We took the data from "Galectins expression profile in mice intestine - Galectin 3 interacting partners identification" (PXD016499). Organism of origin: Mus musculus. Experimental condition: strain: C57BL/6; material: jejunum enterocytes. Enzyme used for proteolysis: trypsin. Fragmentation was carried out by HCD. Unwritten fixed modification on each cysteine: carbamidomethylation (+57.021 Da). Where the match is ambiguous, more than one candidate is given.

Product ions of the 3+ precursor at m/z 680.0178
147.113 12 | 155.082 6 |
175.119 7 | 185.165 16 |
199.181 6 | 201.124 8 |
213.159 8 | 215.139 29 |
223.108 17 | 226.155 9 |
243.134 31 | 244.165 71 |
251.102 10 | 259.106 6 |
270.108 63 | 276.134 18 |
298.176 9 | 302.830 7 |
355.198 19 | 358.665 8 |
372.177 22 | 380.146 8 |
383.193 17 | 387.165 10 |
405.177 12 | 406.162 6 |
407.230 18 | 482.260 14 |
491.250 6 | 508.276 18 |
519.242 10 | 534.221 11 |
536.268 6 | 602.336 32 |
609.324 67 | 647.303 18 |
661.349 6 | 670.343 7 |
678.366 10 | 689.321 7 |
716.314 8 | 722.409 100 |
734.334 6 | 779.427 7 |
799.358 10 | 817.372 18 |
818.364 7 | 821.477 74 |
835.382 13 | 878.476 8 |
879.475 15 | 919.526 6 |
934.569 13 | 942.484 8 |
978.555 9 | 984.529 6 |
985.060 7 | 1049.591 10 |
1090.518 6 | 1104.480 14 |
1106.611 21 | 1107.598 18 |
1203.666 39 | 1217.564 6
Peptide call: IEEFQSTPGDIVITTYPK (prob. 99%)
Mods: none; Share of listed intensity explained: 77%; Source protein: Sulfotransferase 1B1 (Sult1b1, Q9QWG7); Neutral mass: 2037.032 Da; Order taken from the database: I1-E2
Interpreted peaks: {"y1": 147.113, "y2": 244.165, "y3": 407.230, "y4": 508.276, "y5": 609.324, "y6": 722.409, "y7": 821.477, "y8": 934.569, "y9": 1049.591, "y10": 1106.611, "y11": 1203.666, "y11^2": 602.336, "b2": 243.134, "b3": 372.177, "b4": 519.242, "b5": 647.303, "b6": 734.334, "b7": 835.382, "b10": 1104.480, "b11": 1217.564, "y2-H2O": 226.155, "y4-NH3": 491.250, "b7-H2O": 817.372, "b7-NH3": 818.364, "a2": 215.139, "internal PG": 155.082, "internal IV-CO": 185.165, "internal IV": 213.159, "internal PGD": 270.108, "internal FQ": 276.134, "internal PGDI": 383.193, "internal EFQ-H2O": 387.165, "internal EFQ": 405.177, "internal EEF": 406.162, "internal PGDIV": 482.260, "internal EEFQ": 534.221}